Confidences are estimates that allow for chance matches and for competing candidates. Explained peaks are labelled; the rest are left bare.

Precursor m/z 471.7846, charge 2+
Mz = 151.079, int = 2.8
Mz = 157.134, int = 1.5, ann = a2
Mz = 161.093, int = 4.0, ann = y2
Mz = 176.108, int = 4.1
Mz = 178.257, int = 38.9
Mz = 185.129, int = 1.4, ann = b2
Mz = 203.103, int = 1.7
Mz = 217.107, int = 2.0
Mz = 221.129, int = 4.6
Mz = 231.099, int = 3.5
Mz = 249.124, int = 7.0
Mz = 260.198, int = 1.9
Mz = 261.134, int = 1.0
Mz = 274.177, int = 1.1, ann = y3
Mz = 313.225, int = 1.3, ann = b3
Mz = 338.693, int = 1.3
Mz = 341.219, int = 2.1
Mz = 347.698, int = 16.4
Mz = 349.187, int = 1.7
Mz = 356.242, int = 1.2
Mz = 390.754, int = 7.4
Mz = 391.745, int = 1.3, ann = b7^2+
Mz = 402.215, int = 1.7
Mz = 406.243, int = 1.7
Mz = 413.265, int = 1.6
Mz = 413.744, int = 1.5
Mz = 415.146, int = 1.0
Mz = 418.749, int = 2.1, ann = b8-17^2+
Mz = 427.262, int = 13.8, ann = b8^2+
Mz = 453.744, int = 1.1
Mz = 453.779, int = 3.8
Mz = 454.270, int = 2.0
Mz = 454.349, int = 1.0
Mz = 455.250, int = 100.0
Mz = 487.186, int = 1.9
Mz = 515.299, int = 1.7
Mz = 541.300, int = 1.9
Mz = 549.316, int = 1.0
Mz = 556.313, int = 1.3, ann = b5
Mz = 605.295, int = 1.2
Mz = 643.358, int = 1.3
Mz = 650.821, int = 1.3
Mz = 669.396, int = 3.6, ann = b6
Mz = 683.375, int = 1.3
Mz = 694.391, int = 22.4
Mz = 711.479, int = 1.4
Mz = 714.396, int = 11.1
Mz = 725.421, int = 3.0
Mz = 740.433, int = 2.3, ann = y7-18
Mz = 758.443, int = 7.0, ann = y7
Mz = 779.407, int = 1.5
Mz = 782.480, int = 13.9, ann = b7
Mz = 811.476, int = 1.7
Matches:
- ALKDQLLAA 99%
Modified residues: none
Calculated mass: 941.5546 Da
Error: +0.1 ppm
Matched intensity: 17%
Cleavages seen: 6 of 8
Protein: Spectrin alpha chain, non-erythrocytic 1 (SPTAN1, Q13813)
Protein positions: 2038-2046

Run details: The sample was sourced from Homo sapiens. No protease was used to prepare these peptides. Fragmentation: CID; instrument: Orbitrap Fusion Lumos.